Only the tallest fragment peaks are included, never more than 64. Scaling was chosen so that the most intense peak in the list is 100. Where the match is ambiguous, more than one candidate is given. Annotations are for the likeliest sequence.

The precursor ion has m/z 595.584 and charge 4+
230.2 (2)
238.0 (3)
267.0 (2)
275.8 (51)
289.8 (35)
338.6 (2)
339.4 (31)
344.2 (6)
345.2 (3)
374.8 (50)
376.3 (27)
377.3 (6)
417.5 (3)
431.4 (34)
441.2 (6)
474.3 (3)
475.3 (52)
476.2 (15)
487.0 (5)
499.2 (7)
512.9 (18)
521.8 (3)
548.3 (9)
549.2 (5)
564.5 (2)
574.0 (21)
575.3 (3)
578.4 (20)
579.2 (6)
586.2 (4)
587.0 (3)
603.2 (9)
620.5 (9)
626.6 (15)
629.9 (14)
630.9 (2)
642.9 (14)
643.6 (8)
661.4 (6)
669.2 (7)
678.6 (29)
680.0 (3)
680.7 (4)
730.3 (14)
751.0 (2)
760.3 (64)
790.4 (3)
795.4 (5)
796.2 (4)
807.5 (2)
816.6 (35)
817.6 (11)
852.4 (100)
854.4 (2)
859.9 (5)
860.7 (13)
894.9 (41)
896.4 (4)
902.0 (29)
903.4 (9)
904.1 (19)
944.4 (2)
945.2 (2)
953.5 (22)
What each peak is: 376.3 [y1], 475.3 [y2], 661.4 [y4], 790.4 [y5], 586.2 [y8++], 642.9 [y9++], 678.6 [y10++], 760.3 [y11++], 816.6 [y12++], 852.4 [y13++], 902.0 [y14++], 344.2 [b1], 441.2 [b2], 578.4 [b3], 289.8 [b3++], 339.4 [b4++], 374.8 [b5++], 431.4 [b6++], 512.9 [b7++], 548.3 [b8++], 795.4 [b12++], 953.5 [b15++], 730.3 [b5-H2O or b11++], 903.4 [b14++ or y6-H2O], 377.3 [y1 M+1], 476.2 [y2 M+1], 579.2 [b3 M+1]
Putative IDs:
1) (tmt)-NPHVALYALEVMESVVK(tmt) and a sodium ion in place of a proton (+21.982 Da), position not fixed by the fragments | good
Source protein: Hepatocyte growth factor-regulated tyrosine kinase substrate (HGS, O14964); Precursor neutral mass: 2378.307 Da

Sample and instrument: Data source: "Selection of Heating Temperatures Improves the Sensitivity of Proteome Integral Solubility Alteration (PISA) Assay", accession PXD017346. Sample source (organism): Homo sapiens. Sample details: material: cell line lysate. Protein cleavage by trypsin. MS2 spectra: CID, acquired on Orbitrap Fusion. MS2 resolution: low (0.5 m/z tolerance).